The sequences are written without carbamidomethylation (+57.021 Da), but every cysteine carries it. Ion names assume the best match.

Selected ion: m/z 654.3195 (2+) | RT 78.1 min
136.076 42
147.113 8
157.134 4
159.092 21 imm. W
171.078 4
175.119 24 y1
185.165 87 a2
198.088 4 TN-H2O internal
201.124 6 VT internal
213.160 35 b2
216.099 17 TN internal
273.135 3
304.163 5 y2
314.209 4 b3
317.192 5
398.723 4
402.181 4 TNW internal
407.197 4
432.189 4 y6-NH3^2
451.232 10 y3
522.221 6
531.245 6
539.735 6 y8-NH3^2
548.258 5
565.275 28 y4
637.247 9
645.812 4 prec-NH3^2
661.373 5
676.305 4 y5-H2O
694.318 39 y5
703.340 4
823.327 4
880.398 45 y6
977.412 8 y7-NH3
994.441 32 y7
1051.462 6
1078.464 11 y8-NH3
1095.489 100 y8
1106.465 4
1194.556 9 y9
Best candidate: LVTNWENFER (90%)
Modified residues: none; Calculated mass: 1306.6306 Da; Matched intensity: 81%; Bonds covered: 9 of 9; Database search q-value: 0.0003; Residues the ladder does not order: none

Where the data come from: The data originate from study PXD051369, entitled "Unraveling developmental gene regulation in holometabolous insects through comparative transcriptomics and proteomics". Organism: Bombyx mori. The sample: material: whole animal; time: pupa, day 3 post-pupation; stage: pupa. The enzyme used for digestion was trypsin. Fragment spectra were generated by HCD and measured on Orbitrap Exploris 480.